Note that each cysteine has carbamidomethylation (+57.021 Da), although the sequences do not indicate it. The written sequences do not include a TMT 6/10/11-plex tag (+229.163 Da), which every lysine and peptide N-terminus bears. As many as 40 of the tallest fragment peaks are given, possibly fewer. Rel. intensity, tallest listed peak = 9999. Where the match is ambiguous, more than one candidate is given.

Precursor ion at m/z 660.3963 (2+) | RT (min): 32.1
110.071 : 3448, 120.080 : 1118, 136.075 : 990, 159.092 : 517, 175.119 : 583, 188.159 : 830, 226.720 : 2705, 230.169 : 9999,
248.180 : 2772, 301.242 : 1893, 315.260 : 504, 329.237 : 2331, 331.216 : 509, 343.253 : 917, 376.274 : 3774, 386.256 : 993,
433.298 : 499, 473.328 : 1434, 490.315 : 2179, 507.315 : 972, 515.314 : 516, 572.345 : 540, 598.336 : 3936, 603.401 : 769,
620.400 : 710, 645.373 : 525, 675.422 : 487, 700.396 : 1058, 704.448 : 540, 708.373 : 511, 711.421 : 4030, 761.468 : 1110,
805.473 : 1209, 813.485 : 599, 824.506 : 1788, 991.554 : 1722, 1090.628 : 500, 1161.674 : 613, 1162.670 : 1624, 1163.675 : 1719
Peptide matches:
1. VWGQLMK	99%
Mods: only the fixed ones
Formula: C56[13C]8H104N12[15N]2O13S
Calculated mass: 1318.7837 Da
Error: -4.3 ppm
Intensity explained: 41%
Fragment assignments: y1+ +K at 376.274; y2+ +M at 507.315; y3+ +L at 620.400; y5+ +GQ at 805.473; y6+ +W at 991.554; b1+ +V at 329.237; b2+ +W at 515.314; b3+ +G at 572.345; b4+ +Q at 700.396; b5+ +L at 813.485; a1+ at 301.242; immonium W at 159.092; cleaved tag at 230.169

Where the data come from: Sample origin: Arabidopsis thaliana. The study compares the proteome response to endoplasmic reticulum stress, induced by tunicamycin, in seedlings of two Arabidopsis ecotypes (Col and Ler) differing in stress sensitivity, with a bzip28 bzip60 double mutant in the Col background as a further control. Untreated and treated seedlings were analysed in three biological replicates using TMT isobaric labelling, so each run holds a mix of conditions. The sample: material: whole seedlings. Digestion enzyme: trypsin. Precursors were fragmented using HCD; instrument: Q Exactive.